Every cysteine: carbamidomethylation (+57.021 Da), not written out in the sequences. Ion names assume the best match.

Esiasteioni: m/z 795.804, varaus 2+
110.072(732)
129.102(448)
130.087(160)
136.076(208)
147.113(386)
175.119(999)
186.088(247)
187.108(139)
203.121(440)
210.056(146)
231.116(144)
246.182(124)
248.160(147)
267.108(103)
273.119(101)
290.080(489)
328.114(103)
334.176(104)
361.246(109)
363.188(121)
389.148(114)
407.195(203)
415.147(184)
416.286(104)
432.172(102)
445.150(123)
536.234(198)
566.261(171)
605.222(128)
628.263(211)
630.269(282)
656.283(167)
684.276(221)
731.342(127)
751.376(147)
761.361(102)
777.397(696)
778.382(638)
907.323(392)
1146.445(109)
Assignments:
mz,ion
445.15,y3
907.32,y7
231.12,b2
684.28,b6
1146.45,b10
290.08,y2-H2O
203.12,a2
656.28,a6
110.07,H immonium
136.08,Y immonium
Putative IDs:
* MVDSNHPDYSHEC, 0.50
* another sequence or form, 0.50
Neutral mass: 1589.593 Da

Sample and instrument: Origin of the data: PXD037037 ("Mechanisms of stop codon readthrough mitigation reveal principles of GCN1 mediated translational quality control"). Species listed for the study: Caenorhabditis elegans and Homo sapiens. Digestion enzyme: trypsin. Acquisition details: instrument Q Exactive HF, fragmentation HCD.